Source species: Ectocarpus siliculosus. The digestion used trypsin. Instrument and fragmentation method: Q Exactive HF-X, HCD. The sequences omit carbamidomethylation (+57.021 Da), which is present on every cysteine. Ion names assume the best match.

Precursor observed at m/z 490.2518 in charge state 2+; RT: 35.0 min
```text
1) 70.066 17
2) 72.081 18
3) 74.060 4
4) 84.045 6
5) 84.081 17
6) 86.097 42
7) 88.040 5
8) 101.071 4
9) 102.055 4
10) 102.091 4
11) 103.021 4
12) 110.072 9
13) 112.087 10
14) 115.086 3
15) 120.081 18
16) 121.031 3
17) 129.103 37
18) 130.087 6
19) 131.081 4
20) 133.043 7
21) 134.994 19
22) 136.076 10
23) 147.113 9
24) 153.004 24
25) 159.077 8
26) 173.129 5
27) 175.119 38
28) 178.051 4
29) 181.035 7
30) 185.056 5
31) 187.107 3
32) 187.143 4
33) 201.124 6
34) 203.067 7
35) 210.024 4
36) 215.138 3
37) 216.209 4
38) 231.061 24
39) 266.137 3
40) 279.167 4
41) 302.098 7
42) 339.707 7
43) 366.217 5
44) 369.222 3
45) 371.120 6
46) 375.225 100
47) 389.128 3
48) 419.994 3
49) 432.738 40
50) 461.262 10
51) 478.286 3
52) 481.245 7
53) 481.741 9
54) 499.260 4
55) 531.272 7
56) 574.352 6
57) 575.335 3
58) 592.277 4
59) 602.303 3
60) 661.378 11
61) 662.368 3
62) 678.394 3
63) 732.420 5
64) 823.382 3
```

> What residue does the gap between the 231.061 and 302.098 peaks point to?
It works out to 71.037, which fits alanine (A) (residue mass 71.037).

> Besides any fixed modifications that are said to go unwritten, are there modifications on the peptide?
Negative.

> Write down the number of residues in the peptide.
It contains 8 residues.

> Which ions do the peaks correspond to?
175.119 → y1 +R
478.286 → y3 +FR
339.707 → y5 2+ +SL
375.225 → y6 2+ +A
432.738 → y7 2+ +D
231.061 → b2 +DD
302.098 → b3 +A
389.128 → b4 +S
461.262 → y3-NH3
574.352 → y4-NH3
661.378 → y5-NH3
732.420 → y6-NH3
366.217 → y6-H2O 2+
371.120 → b4-H2O
88.040 → a1
203.067 → a2
481.245 → precursor-H2O 2+
481.741 → precursor-NH3 2+
131.081 → internal AS-CO
159.077 → internal AS
173.129 → internal SL-CO
201.124 → internal SL
86.097 → imm. L/I
112.087 → imm. R-NH3
120.081 → imm. F

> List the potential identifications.
DDASLFRR
Confidence: very strong, 99%